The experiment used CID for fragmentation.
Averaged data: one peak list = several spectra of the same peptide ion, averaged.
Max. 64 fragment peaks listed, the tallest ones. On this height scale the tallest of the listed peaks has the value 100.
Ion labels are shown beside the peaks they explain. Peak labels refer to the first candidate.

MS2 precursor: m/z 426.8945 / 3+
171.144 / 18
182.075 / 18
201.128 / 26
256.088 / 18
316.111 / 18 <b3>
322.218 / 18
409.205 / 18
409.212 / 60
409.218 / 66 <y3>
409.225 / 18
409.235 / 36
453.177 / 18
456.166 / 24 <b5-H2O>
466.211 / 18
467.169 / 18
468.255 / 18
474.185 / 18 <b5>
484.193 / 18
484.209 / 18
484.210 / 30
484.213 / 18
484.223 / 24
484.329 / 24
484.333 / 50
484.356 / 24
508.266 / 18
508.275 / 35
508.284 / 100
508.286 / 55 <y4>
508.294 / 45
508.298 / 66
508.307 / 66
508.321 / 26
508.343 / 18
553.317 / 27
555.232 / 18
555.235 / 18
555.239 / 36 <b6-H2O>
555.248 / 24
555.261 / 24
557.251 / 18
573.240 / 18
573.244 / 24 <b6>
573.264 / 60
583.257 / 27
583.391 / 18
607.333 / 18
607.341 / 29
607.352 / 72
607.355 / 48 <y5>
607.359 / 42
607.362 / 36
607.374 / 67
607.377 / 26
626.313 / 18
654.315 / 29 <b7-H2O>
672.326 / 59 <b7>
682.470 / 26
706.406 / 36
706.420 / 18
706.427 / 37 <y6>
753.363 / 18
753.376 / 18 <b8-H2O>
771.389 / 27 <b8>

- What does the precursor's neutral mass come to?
  Result 1277.662 Da; calc: (m/z − 1.00728) × 3.

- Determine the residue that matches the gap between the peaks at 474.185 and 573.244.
  The gap is 99.059, which matches valine (V), residue mass 99.068.

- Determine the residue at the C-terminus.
  Arginine, R.

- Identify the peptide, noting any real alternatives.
  AEDASVVVVSFR (high)